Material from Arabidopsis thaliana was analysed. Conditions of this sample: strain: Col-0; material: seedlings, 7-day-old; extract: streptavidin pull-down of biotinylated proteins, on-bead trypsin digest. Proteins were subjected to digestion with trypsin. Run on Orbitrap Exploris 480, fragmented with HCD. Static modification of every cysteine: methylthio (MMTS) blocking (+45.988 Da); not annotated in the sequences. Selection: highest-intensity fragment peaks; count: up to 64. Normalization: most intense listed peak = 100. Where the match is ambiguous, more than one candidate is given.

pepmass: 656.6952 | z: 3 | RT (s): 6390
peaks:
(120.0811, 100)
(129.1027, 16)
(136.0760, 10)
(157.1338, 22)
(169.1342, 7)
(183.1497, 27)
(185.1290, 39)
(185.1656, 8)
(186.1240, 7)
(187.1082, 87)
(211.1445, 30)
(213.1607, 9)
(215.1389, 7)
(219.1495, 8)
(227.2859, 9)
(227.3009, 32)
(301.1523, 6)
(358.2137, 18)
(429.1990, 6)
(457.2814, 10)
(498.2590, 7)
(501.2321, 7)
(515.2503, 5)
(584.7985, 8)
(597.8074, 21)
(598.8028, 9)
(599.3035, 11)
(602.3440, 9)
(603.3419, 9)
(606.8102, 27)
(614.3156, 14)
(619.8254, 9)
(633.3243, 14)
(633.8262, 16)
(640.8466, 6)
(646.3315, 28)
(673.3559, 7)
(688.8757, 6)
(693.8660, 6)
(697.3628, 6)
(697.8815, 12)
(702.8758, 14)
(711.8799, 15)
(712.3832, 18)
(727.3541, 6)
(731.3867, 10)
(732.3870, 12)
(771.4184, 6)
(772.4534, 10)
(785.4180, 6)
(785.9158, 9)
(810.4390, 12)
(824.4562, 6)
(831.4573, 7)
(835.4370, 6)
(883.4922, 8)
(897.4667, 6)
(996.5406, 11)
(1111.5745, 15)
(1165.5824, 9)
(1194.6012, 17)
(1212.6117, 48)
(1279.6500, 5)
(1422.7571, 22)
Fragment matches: {"imm(F)": 120.0811, "y2": 187.1082, "b12": 1212.6117, "b2": 185.1290, "int PL": 211.1445, "b13-H2O++": 646.3315, "b12++": 606.8102, "int PL-CO": 183.1497, "a2": 157.1338, "b14": 1422.7571, "b12-H2O++": 597.8074, "int PLF": 358.2137, "b14++ isotope": 712.3832, "b12-H2O": 1194.6012, "b14++": 711.8799, "b11": 1111.5745, "b14-H2O++": 702.8758, "b6": 614.3156, "b8": 810.4390, "b10": 996.5406, "int PVSVDT": 599.3035, "int PLFV": 457.2814, "b15++ isotope": 785.9158, "int VI": 213.1607, "int VI-CO": 185.1656, "int PVSVD": 498.2590, "int GK": 186.1240, "b15++": 785.4180, "b9": 897.4667, "int DGK": 301.1523, "b4": 429.1990}
Matches: {"LAEDGKPVSVDTPLFVIAP": "99%"}
Modifications: none
Elemental formula: C91H146N20O28
Calculated monoisotopic mass: 1967.0615 Da
Mass error: +1.1 ppm
Cleavages seen: 11 of 18
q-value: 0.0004
Order not shown by the fragments: L1-A2, E3-D4, G5-K6, P7-V8, P13-L14, V16-I17, A18-P19